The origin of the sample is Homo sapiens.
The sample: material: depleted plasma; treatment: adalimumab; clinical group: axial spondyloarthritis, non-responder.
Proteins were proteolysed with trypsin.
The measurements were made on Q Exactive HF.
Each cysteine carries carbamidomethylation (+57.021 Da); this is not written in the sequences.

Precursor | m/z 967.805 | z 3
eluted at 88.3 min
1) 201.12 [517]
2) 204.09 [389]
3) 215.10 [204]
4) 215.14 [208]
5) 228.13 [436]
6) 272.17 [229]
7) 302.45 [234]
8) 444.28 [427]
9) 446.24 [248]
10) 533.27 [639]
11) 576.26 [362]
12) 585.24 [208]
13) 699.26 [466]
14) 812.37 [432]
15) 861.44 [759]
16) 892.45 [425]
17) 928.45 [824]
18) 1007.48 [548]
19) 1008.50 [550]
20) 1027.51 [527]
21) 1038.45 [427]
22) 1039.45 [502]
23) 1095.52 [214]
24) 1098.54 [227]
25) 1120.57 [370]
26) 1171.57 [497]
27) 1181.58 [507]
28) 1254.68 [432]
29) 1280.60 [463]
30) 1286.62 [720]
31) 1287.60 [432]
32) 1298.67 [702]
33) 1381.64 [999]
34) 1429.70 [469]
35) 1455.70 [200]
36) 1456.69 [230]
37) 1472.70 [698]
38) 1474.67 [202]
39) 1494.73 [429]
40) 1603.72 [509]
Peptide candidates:
* ARAEVSADQVATVMWDYFSQLSNNAK (0.90)
Modified residues: none; Chemical formula: C126H193N35O42S; Explained intensity: 49%; Bond coverage: 11 of 25; Protein's organism: Homo sapiens; Observed mass: 2900.393 Da; Residues whose order the peaks leave open: A1-Q9, T12-V13, S19-L21, N23-K26
Fragment ions: 928.45 (b9); 861.44 (y8); 1286.62 (y11); 1298.67 (b13); 1472.70 (y12); 533.27 (y5); 1008.50 (y9); 1027.51 (b10); 201.12 (y2-NH3); 1603.72 (y13); 1181.58 (b12-H2O); 1171.57 (y10); 1429.70 (b14); 228.13 (internal QV); 446.24 (y4); 1098.54 (b11)